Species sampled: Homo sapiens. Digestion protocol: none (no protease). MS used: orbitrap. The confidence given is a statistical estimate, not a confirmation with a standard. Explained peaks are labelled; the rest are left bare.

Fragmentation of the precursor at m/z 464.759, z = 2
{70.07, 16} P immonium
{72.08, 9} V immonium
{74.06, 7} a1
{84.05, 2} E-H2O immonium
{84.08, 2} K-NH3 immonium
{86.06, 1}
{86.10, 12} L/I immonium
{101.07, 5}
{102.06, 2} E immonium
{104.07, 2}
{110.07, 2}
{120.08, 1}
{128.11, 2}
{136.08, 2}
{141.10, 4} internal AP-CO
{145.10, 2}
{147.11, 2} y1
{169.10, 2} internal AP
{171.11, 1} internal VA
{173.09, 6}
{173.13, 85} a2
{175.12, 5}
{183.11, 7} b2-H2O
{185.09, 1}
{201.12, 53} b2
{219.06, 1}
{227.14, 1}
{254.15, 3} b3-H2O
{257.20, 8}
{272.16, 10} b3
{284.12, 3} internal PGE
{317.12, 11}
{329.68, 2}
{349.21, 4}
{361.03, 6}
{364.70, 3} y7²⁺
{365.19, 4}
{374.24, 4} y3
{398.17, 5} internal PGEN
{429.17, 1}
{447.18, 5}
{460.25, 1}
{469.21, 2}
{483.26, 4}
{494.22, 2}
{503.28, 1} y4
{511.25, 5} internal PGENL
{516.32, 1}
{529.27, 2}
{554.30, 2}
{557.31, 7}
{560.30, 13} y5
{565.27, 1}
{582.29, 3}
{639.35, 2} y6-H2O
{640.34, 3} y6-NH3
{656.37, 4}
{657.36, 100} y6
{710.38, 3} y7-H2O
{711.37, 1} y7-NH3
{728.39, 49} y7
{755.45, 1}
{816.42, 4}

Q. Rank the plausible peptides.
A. TVAPGENLK 99%

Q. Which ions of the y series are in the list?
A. y1, y3, y4, y5, y6 and y7.

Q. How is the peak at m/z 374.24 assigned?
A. m/z 374.24 is assigned as y3, that is, the last 3 residues (NLK), charge 1+.

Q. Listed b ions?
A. b2 and b3.